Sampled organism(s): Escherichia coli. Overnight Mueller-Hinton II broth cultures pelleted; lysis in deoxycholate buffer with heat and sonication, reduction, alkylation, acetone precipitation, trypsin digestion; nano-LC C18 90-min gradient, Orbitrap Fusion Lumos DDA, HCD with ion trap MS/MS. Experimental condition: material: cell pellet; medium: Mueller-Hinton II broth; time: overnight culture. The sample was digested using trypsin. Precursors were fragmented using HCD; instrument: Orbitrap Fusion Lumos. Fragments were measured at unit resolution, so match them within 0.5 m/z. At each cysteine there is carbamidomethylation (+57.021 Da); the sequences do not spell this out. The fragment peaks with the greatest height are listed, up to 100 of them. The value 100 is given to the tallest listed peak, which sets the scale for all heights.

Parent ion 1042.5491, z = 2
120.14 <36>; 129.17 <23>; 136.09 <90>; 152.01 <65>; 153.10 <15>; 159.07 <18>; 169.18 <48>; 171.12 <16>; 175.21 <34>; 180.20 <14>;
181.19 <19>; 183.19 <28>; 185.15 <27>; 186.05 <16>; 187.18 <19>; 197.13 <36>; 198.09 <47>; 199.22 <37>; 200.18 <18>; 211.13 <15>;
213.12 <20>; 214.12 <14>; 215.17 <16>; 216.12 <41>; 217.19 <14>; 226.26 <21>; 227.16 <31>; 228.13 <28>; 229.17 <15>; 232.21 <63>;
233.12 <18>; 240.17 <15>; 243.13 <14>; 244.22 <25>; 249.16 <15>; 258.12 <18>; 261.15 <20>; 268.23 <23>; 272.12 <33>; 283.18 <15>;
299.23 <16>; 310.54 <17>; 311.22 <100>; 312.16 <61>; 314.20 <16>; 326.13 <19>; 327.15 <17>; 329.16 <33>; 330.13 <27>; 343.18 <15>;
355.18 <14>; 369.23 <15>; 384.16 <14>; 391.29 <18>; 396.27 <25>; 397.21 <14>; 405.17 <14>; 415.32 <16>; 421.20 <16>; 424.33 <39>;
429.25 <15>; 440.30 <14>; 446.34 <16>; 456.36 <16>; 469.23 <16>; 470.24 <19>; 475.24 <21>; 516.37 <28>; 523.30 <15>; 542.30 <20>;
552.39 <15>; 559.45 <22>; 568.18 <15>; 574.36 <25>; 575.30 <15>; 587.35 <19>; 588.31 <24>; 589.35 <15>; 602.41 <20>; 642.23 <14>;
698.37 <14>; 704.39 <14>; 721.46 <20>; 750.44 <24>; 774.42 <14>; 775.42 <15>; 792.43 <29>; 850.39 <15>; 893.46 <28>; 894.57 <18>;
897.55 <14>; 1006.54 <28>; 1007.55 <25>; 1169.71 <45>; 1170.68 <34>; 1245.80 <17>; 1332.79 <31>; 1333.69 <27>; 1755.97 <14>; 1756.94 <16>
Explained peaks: 175.21 = y1 +R; 232.21 = y2 +G; 475.24 = y5 +GAD; 574.36 = y6 +V; 721.46 = y7 +F; 792.43 = y8 +A; 893.46 = y9 +T; 1006.54 = y10 +L; 1169.71 = y11 +Y; 1332.79 = y12 +Y; 1755.97 = y16; 216.12 = b2 +QS; 329.16 = b3 +I; 215.17 = y2-NH3; 704.39 = y7-NH3; 774.42 = y8-H2O; 775.42 = y8-NH3; 198.09 = b2-H2O; 311.22 = b3-H2O; 897.55 = b8-H2O; 120.14 = Imm-F; 136.09 = Imm-Y; 894.57 = y9 13C; 1170.68 = y11 13C; 1333.69 = y12 13C; 1756.94 = y16 13C
Sequence: QSIPVNLYYLTAFVGADGR
Match confidence: confident
Mods: none
Molecular formula: C96H146N24O28
Theoretical neutral mass: 2083.0738 Da
Bond coverage: 12 of 18
From protein: Probable L,D-transpeptidase YcbB (ycbB, P22525)
Taxon: Escherichia coli
Measured neutral mass: 2083.084 Da
Order not shown by the fragments: Q1-S2, P4-L7, G15-D17